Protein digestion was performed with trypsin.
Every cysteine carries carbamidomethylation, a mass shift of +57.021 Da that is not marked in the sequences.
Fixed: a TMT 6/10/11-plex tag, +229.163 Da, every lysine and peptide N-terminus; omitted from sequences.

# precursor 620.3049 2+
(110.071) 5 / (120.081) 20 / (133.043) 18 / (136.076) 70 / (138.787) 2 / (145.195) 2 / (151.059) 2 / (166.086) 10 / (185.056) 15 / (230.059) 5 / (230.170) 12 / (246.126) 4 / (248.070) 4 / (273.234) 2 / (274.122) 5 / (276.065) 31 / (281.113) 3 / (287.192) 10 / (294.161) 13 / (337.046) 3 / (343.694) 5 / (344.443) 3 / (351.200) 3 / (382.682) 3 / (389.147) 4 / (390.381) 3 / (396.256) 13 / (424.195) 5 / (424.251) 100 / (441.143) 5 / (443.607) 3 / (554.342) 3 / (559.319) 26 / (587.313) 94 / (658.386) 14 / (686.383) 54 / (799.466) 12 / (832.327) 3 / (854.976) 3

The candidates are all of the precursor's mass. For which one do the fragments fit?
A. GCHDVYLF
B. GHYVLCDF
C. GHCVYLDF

GHYVLCDF (B). Matches among the b and y ions: 2 for A, 9 for B and 4 for C.

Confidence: 99%
Assignments: b2 424.251 | b3 587.313 | Y immonium 136.076 | b4 686.383 | internal CD 276.065 | a3 559.319 | F immonium 120.081 | C(cam) immonium 133.043 | a4 658.386 | a2 396.256 | b5 799.466 | cleaved tag 230.170 | b1 287.192 | y1 166.086 | internal LC 274.122 | H immonium 110.071 | b4 2+ 343.694 | y3 441.143 | internal LCD 389.147 | internal LC-CO 246.126 | internal CD-CO 248.070 | y2 281.113